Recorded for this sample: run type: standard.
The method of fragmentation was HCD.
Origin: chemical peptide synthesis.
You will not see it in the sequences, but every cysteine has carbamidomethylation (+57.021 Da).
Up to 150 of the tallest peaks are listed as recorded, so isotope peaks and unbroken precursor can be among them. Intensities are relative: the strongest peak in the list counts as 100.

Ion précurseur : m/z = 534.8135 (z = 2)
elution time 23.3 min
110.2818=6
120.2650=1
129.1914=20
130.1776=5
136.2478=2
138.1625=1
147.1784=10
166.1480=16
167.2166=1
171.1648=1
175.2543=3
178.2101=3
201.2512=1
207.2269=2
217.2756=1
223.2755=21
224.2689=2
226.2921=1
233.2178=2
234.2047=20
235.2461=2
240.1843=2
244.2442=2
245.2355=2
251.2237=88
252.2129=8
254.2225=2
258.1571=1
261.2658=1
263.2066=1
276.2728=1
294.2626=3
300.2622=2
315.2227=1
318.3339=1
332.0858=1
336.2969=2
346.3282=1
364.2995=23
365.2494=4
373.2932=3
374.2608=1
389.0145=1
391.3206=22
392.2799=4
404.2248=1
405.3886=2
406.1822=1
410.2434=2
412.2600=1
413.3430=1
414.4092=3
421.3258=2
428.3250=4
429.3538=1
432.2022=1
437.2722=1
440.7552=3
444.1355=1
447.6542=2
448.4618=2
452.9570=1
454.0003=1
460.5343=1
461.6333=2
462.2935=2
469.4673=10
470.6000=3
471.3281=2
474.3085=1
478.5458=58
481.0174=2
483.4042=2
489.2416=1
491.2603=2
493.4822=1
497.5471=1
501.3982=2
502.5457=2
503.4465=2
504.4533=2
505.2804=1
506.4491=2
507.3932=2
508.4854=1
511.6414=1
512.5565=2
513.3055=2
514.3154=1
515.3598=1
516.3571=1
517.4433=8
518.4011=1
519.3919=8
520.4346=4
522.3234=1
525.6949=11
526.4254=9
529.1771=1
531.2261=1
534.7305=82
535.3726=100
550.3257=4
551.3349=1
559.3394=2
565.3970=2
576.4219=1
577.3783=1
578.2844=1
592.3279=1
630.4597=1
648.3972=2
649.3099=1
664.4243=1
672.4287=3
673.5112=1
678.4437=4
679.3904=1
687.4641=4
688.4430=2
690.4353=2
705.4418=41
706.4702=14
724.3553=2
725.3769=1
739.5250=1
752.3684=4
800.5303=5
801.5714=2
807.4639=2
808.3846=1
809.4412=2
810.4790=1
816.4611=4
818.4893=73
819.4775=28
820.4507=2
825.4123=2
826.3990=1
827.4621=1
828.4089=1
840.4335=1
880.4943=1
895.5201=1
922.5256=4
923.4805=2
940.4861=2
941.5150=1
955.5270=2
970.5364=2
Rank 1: LHIGEKPFK
Estimated confidence: 0.80
Also possible: none found
Explained peaks: y7 at 818.4893, y8 at 955.5270, b8 at 922.5256